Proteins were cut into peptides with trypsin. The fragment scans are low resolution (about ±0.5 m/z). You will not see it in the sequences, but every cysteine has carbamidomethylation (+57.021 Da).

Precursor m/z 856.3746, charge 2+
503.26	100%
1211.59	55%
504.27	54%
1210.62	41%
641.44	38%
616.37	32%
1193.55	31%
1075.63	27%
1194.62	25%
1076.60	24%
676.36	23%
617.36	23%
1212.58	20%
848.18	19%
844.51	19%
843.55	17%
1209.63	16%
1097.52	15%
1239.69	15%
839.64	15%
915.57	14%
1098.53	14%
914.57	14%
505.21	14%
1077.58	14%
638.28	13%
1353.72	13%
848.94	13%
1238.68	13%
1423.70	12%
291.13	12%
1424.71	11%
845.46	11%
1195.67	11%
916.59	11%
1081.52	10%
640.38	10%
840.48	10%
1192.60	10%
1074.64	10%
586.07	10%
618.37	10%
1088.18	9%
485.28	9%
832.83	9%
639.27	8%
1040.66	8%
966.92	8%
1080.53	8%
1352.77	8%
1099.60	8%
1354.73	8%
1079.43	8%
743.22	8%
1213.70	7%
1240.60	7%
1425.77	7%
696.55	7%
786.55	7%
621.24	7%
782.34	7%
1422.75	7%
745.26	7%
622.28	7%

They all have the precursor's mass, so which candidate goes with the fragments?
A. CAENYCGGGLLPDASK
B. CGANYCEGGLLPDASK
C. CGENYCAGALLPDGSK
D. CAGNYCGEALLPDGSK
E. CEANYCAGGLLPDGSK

Selected: E, CEANYCAGGLLPDGSK. Count the b and y ions that match: 6 for A, 3 for B, 5 for C, 5 for D and 11 for E.

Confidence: 99%
Fragment assignments: 291.13 is y3, 485.28 is y5-H2O, 503.26 is y5, 616.37 is y6, 621.24 is b5-NH3, 638.28 is b5, 676.36 is y13++, 786.55 is y8, 843.55 is y9, 914.57 is y10, 1074.64 is y11, 1079.43 is b10-NH3, 1192.60 is b11-NH3, 1209.63 is b11, 1422.75 is y14